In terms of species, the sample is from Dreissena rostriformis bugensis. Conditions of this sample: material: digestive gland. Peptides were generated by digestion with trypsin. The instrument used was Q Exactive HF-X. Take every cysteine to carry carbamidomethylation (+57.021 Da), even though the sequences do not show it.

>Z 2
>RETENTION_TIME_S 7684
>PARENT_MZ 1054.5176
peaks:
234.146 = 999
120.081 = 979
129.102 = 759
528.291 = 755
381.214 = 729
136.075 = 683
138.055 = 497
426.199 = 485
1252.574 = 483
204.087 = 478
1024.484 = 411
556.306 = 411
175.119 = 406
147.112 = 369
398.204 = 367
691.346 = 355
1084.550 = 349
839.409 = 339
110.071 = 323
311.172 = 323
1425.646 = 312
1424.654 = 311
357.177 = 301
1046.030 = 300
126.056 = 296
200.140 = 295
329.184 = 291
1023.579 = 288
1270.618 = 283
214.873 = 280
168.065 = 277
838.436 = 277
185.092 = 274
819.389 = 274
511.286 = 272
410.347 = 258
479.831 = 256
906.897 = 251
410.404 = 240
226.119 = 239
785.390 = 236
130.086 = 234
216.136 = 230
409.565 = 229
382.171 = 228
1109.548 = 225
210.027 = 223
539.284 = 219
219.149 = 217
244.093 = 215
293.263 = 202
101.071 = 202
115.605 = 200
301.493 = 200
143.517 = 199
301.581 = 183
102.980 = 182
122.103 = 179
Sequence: KAENIQTALDGEFYFFSK (prob. 0.99)
Molecular formula: C98H142N22O30; Calculated monoisotopic mass: 2107.0262 Da; Share of listed intensity explained: 57%; Source protein: Peptidase S9 prolyl oligopeptidase catalytic domain-containing protein (DPMN_096337, A0A9D4R4M7); Position in protein: 623-640; Order not fixed by the main ion series: K1-A2, N4-I5, T7-A8, L9-D10, G11-E12
Ion assignments:
101.07 → Imm-Q
120.08 → Imm-F
129.10 → y1-H2O
130.09 → y1-NH3
136.08 → Imm-Y
147.11 → y1
200.14 → b2
216.14 → y2-H2O
234.15 → y2
244.09 → int. EN
311.17 → b3-H2O
329.18 → b3
357.18 → int. ENI
381.21 → y3
426.20 → b4-NH3
528.29 → y4
539.28 → b5-NH3
556.31 → b5
691.35 → y5
838.44 → b8-H2O
1024.48 → y8
1084.55 → b10
1252.57 → y10
1270.62 → b12
1424.65 → y12
1425.65 → y12 iso1